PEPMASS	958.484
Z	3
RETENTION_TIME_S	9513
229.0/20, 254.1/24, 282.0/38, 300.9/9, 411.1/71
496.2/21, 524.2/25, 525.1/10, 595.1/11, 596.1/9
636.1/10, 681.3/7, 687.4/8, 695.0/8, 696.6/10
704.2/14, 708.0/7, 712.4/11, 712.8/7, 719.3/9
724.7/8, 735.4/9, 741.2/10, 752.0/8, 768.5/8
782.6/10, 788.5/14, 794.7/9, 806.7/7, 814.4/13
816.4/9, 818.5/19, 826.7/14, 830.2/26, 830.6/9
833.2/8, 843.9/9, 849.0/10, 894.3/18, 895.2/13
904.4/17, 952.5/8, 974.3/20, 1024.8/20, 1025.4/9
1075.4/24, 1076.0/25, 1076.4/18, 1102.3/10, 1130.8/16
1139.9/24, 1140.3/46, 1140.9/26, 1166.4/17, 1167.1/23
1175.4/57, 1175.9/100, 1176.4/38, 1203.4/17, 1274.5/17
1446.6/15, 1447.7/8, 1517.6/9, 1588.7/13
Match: [Gln->pyro-Glu]-QAVEIAETNFQAAATAATKAAQQASATAR, high
Mods: cyclisation to pyroglutamate on the N-terminus; Chemical formula: C121H197N37O44; Matched intensity: 48%; Bond coverage: 15 of 28; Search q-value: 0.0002; From protein: Phasin (phaP1, Q0KBV4); Residues: 154-182; Neutral mass: 2872.430 Da; Residues the ladder does not order: Q1-V3, N9-F10, T15-A16, T18-K19, A20-Q22, Q23-R29
Explained peaks: 704.2 y(7), 974.3 y(10), 1203.4 y(12), 1274.5 y(13), 1446.6 y(15), 1517.6 y(16), 1588.7 y(17), 794.7 y(17)(2+), 830.2 y(18)(2+), 894.3 y(19)(2+), 1024.8 y(21)(2+), 1076.0 y(22)(2+), 1140.3 y(23)(2+), 1175.4 y(24)(2+), 282.0 b(3), 411.1 b(4), 524.2 b(5), 595.1 b(6), 229.0 y(2)-NH3, 254.1 a(3), 496.2 a(5), 952.5 p-H2O(3+), 525.1 b(5) M+1, 1447.7 y(15) M+1

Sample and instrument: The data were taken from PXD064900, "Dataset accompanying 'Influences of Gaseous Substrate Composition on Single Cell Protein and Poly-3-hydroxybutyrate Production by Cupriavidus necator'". Derived from Cupriavidus necator H16. Sample details: strain: H16 (ATCC 17699); material: cell pellet; medium: defined minimal medium DSM 55 modified. The protease here was trypsin. The instrument used was Orbitrap Fusion Lumos. Low-resolution MS/MS; allow 0.5 m/z on fragment masses.